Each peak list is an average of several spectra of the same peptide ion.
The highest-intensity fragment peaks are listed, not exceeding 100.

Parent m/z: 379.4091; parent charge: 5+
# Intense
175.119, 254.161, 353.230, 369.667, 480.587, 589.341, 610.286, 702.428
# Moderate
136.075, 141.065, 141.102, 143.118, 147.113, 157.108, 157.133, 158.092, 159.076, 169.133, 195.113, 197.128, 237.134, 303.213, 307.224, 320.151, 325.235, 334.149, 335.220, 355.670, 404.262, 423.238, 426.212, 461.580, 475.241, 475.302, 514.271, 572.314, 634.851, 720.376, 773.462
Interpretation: RPVTGNN[+0.9840]RSHALNATKR (moderate, 65%); else RPVTGN[+0.9840]NRSHALNATKR (very weak, 35%)
Same sequence; the site is what is uncertain.
Species: Escherichia coli
Annotation, taking the likeliest candidate: TG-H2O internal = 141.065, y1-H2O = 157.108, y1-NH3 = 158.092, TG internal = 159.076, PV-CO internal = 169.133, y1 = 175.119, PV internal = 197.128, b2-NH3 = 237.134, b2 = 254.161, y2 = 303.213, a3 = 325.235, b3-H2O = 335.220, b3 = 353.230, y3 = 404.262, y12 3+ = 461.580, y4 = 475.302, y13 3+ = 480.587, y14 3+ = 514.271, y5-NH3 = 572.314, y5 = 589.341, y11 2+ = 634.851, y6 = 702.428, y13 2+ = 720.376, y7 = 773.462

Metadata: Organism of origin: Escherichia coli. MS2 fragmentation method: HCD.